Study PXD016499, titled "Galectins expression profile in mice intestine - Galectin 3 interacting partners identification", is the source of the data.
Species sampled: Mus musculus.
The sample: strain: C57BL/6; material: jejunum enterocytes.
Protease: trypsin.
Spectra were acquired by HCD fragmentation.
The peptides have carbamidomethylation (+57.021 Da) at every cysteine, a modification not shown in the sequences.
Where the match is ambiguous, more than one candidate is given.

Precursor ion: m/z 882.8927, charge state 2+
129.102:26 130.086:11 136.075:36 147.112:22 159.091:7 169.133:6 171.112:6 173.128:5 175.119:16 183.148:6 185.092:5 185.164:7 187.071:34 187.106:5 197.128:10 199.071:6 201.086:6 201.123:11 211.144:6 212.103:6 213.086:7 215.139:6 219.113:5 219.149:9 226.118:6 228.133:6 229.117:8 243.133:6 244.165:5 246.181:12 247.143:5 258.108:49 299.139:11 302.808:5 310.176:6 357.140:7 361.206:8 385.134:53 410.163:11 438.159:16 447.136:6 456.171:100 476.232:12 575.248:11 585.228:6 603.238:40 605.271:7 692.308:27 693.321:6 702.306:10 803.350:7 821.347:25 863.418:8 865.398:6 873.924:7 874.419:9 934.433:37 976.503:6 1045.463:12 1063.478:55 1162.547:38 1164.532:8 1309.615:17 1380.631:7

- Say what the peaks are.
  * 129.102 = y1-H2O
* 130.086 = y1-NH3
* 147.112 = y1
* 187.071 = GE internal
* 199.071 = b2
* 201.086 = EA internal
* 201.123 = VE-CO internal
* 215.139 = EL-CO internal
* 219.113 = AF internal
* 219.149 = FV-CO internal
* 229.117 = VE internal
* 243.133 = EL internal
* 246.181 = y2
* 247.143 = FV internal
* 258.108 = GEA internal
* 357.140 = a4
* 361.206 = y3
* 385.134 = b4
* 438.159 = b5-H2O
* 447.136 = SEDD internal
* 456.171 = b5
* 476.232 = y4
* 575.248 = a6
* 585.228 = b6-H2O
* 603.238 = b6
* 605.271 = y5
* 692.308 = y6
* 702.306 = b7
* 821.347 = y7
* 934.433 = y8
* 1045.463 = y9-H2O
* 1063.478 = y9
* 1162.547 = y10
* 1309.615 = y11

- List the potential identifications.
  (-17.03)-QSGEAFVELESEDDVK (prob. 99%)

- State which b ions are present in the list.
  b2, b4, b5, b6 and b7.

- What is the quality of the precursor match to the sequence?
  m/z calculated: 882.8942. Resulting error: -1.6 ppm.

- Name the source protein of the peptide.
  Heterogeneous nuclear ribonucleoprotein F (Hnrnpf, Q9Z2X1), residues 53 to 68.

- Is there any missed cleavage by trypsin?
  None present.